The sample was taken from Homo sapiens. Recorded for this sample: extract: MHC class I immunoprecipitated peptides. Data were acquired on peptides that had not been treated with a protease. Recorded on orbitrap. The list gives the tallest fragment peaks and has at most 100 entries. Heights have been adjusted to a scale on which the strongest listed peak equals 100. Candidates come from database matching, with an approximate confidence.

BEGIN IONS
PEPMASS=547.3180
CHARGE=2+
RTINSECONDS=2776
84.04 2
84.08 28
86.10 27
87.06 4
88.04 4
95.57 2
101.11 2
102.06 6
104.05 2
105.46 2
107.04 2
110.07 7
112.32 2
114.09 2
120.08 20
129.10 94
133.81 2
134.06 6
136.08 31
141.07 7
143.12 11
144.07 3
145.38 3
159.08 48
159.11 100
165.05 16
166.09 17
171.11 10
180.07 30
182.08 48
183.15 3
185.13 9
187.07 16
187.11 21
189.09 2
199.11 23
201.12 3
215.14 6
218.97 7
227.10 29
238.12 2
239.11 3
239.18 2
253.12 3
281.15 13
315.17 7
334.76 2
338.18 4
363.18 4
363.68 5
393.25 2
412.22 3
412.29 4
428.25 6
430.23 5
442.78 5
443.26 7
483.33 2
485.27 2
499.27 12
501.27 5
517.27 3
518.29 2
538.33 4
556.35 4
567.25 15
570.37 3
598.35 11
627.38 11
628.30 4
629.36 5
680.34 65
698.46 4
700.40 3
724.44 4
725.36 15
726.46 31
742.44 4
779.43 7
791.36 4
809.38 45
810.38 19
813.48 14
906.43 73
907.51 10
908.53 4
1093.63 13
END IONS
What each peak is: 182.08 is y1 | 281.15 is y2 | 779.43 is y7 | 187.11 is b2 | 430.23 is b4 | 501.27 is b5 | 629.36 is b6 | 742.44 is b7 | 813.48 is b8 | 412.22 is b4-H2O | 724.44 is b7-H2O | 159.11 is a2 | 1093.63 is precursor | 315.17 is internal-KDA | 412.29 is internal-KIAV | 428.25 is internal-DAKI | 84.08 is imm(K-NH3) | 86.10 is imm(L/I) | 88.04 is imm(D) | 101.11 is imm(K) | 136.08 is imm(Y)
Leading candidate: SVKDAKIAVY
Conf.: confident
Molecular formula: C50H84N12O15 | Precursor mass error: +3.2 ppm | Explained intensity: 31% | Backbone bonds with an ion: 8 of 9 | From protein: T-complex protein 1 subunit theta (CCT8, P50990) | Residues the ladder does not order: S1-V2